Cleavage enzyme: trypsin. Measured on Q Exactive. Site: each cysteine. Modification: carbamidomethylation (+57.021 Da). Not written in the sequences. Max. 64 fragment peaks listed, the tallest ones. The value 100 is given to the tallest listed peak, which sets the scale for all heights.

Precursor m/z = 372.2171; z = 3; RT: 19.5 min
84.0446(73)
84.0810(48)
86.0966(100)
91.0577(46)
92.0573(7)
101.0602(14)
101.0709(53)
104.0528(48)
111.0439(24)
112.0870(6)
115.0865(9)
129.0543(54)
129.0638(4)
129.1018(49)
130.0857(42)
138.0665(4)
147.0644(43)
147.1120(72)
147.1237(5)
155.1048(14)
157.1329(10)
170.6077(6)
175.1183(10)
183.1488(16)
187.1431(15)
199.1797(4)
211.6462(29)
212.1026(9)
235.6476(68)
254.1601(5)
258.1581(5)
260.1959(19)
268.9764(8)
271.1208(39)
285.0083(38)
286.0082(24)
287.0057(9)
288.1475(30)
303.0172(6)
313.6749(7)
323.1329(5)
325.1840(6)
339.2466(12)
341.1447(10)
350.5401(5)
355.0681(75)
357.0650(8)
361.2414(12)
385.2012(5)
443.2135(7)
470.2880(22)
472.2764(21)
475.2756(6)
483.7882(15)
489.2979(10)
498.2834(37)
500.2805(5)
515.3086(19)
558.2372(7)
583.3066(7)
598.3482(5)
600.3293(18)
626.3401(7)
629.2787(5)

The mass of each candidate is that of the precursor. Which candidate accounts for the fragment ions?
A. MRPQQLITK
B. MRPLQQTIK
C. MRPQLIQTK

Option B.

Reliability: 99%
Peak annotations:
- y(1), 147.1120
- y(2), 260.1959
- y(3), 361.2414
- y(4), 489.2979
- b(2), 288.1475
- b(3), 385.2012
- b(4), 498.2834
- b(5), 626.3401
- b(5)^2, 313.6749
- y(1)-H2O, 129.1018
- y(1)-NH3, 130.0857
- y(4)-NH3, 472.2764
- y(5)-NH3, 600.3293
- y(8)-NH3^2, 483.7882
- b(2)-NH3, 271.1208
- a(4), 470.2880
- a(5), 598.3482
- imm Q-NH3, 84.0446
- imm K-NH3, 84.0810
- imm L/I, 86.0966
- imm Q, 101.0709
- imm M, 104.0528
- imm R-NH3, 112.0870